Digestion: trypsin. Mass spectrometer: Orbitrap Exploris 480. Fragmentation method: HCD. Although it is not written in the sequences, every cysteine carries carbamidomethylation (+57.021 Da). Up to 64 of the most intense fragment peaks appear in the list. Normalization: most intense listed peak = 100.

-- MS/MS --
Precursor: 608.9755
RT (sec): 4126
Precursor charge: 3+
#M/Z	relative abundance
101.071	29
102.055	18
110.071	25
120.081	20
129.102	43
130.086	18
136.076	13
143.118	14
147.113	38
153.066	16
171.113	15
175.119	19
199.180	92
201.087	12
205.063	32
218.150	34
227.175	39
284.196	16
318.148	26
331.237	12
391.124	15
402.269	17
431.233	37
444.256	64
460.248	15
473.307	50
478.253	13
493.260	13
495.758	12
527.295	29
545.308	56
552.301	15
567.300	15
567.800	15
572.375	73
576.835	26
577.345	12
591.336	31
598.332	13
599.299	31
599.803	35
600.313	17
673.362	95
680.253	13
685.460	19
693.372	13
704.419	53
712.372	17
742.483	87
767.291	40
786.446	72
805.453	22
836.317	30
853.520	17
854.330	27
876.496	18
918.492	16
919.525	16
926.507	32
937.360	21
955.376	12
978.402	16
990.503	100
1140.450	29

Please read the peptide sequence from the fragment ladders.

Charge 3+ and m/z 608.9755 put the neutral mass of the precursor at 1823.905 Da.

The y-ion series, read from the C-terminus, with a start of 19.018 (water plus a proton):
y1 147.113: +128.095 = K
y2 218.150: +71.037 = A
y3 331.237: +113.087 = L/I
y4 402.269: +71.032 = A
y5 473.307: +71.038 = A
y6 572.375: +99.068 = V
y7 685.460: +113.085 = L/I
y8 742.483: +57.023 = G
Delta (MH+ - last y): 1082.43 = an unresolved gap

b series, N-terminal end first, starting from the mass of a proton (1.007):
b ion 680.253: +679.246 = an unresolved gap
b ion 767.291: +87.038 = S
b ion 854.330: +87.039 = S
b ion 955.376: +101.046 = T
b ion 1140.450: +185.074 = a gap that fits A + N, or G + Q (order open)

The complement of y 742.483 lies 128.06 from b 955.376: Q

What the steps support is {679.246}SSTQGLVAALAK; they leave the rest open. L = Leu or Ile.

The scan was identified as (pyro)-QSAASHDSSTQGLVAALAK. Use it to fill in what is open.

679.246 Da is (pyro)-QSAASHD, whose residues add up to 679.256.
Whole peptide: calculated 1823.901 Da, measured 1823.905.

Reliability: almost certain
Annotation: {"101.071": "immonium Q", "110.071": "immonium H", "129.102": "y1-H2O", "130.086": "y1-NH3", "147.113": "y1", "218.150": "y2", "331.237": "y3", "402.269": "y4", "473.307": "y5", "572.375": "y6", "680.253": "b7", "685.460": "y7", "742.483": "y8", "767.291": "b8", "836.317": "b9-H2O", "853.520": "y9-NH3", "854.330": "b9", "937.360": "b10-H2O", "955.376": "b10", "1140.450": "b12"}
Apparently also in the isolation window: LLGM(ox)IQTPATR (2+, m/z 608.84): y1 175.119, b2 227.175, b3 284.196, b4 431.233, y4 444.256, y6 673.362, y7 786.446, y9 990.503